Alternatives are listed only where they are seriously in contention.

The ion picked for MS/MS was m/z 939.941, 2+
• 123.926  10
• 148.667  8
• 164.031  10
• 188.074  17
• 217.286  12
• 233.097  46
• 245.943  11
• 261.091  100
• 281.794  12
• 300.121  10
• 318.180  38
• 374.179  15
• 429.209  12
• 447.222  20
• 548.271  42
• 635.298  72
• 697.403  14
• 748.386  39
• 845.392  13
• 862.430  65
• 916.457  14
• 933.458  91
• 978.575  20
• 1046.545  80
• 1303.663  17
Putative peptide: MELDSEQLANLSTENGK [very high]
Modified residues: none; Formula: C76H127N21O32S; Backbone bonds with an ion: 11 of 16; Source protein: Elongation factor Ts, mitochondrial (LOC113493195, A0A7E5VEY4); Position in protein: 165-181; Taxon: Trichoplusia ni; Observed mass: 1877.867 Da
Identified fragments: b2 = 261.09, y9 = 933.46, y10 = 1046.55, y6 = 635.30, y8 = 862.43, a2 = 233.10, y5 = 548.27, y7 = 748.39, y3 = 318.18, y4 = 447.22, y12 = 1303.66, b3 = 374.18, y8-NH3 = 845.39, y4-H2O = 429.21

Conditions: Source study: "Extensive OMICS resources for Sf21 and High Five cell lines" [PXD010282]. The study's record names Spodoptera frugiperda and Trichoplusia ni. Proteins were cut into peptides with trypsin. Fragments with a clear isotope pattern were recalculated as singly charged ions.